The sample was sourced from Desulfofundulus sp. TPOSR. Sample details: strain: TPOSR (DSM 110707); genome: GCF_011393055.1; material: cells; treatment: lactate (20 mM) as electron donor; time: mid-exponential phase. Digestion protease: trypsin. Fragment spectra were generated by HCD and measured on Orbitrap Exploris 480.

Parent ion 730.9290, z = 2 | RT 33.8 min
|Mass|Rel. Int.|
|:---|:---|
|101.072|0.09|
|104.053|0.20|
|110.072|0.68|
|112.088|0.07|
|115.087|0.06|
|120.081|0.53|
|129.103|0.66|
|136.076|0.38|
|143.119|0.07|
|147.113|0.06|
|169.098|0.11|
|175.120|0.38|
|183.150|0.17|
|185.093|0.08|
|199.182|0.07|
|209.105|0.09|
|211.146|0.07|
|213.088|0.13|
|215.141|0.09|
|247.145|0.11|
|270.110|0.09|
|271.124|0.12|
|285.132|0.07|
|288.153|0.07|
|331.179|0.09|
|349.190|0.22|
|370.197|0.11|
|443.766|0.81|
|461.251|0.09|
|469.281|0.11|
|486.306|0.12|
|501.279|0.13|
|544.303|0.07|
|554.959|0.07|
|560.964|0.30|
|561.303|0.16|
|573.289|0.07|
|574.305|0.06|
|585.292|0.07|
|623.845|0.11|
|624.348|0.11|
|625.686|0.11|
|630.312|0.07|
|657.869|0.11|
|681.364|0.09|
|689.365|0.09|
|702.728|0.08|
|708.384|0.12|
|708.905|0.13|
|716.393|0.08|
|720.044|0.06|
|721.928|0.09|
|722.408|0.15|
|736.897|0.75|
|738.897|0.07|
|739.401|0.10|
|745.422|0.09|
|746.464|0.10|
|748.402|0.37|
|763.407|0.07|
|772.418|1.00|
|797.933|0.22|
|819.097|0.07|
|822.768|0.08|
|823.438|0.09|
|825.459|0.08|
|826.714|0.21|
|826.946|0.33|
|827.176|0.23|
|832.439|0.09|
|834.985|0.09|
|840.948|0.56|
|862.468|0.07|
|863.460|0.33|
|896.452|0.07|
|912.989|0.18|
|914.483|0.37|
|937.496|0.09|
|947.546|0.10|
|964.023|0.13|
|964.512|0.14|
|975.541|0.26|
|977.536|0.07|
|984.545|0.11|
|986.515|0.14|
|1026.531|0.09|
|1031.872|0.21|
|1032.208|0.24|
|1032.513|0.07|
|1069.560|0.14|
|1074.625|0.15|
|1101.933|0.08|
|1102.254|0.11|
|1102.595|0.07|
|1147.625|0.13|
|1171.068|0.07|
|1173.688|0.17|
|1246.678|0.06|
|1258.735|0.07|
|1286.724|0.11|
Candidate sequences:
* MRVSQLFLPTLR 0.99
Modified residues: none
Share of listed intensity explained: 19%
Peak annotations: 120.08 = immonium F, 175.12 = y1, 975.54 = b8, 349.19 = b6-H2O++, 104.05 = immonium M, 1173.69 = y10, 1074.63 = y9, 722.41 = precursor-NH3++, 486.31 = y4, 271.12 = b2-NH3, 370.20 = b3-NH3, 1286.72 = b11, 469.28 = y4-NH3, 746.46 = y6, 101.07 = immonium Q, 721.93 = precursor-H2O++, 1258.74 = a11, 585.29 = b5-NH3, 288.15 = b2, 112.09 = immonium R-NH3, 862.47 = b7